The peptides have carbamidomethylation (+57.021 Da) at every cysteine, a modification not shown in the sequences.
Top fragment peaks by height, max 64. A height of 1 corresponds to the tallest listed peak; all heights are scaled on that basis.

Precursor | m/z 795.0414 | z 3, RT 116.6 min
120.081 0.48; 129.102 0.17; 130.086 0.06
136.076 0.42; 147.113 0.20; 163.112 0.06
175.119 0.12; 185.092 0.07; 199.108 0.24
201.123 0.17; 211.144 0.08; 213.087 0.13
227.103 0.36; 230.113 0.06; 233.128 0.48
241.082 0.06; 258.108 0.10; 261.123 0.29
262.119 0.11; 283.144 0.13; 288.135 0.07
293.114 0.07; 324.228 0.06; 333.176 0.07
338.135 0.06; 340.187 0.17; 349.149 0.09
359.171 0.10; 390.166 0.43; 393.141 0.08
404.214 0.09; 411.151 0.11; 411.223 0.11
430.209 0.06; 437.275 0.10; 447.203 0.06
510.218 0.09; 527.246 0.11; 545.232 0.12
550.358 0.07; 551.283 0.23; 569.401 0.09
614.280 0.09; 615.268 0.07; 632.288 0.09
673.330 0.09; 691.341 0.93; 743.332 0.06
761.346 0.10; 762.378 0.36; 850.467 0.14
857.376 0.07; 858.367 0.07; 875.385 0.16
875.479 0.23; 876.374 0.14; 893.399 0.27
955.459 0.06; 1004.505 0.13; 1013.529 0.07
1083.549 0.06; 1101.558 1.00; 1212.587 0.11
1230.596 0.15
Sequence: QESTVSFNPYEPELAPW(kyn)AADK (good)
Chemical formula: C107H155N25O37
Calculated mass: 2382.1016 Da
Protein match: Tyrosine-protein kinase SYK (SYK, P43405)
Protein positions: 314-334
Species: Homo sapiens
Observed mass: 2382.102 Da
Residues whose order the peaks leave open: Q1-E2, S3-S6, F7-N8, P9-Y10, E13-L14, P16-W17, A19-D20
Ions assigned:
120.081 → Imm-F
129.102 → y1-H2O
130.086 → y1-NH3
136.076 → Imm-Y
147.113 → y1
199.108 → internal EP-CO
201.123 → internal TV
227.103 → internal EP
230.113 → a2
233.128 → internal PY-CO
241.082 → b2-NH3
258.108 → b2
261.123 → internal PY
262.119 → internal FN
288.135 → internal PW(kyn)
293.114 → internal YE
333.176 → y3
340.187 → internal PEL
349.149 → internal SFN
359.171 → internal FNP
390.166 → internal PYE
404.214 → y4
411.223 → internal PELA
430.209 → internal APW(kyn)A
527.246 → b5-H2O
545.232 → internal PW(kyn)AAD
551.283 → y10++
614.280 → b6-H2O
615.268 → b6-NH3
632.288 → b6
673.330 → y6-H2O
691.341 → y6
761.346 → b7-H2O
762.378 → y7
875.385 → b8-H2O
876.374 → b8-NH3
893.399 → b8
1004.505 → y9
1083.549 → y10-H2O
1101.558 → y10
1212.587 → y11-H2O
1230.596 → y11

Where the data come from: Sample organism: Homo sapiens. Sample details: strain: MOLM-14; material: cells; genotype: NRAS G12C; extract: multiplexed kinase inhibitor bead enrichment. Enzyme: trypsin. These are HCD spectra acquired on Q Exactive HF.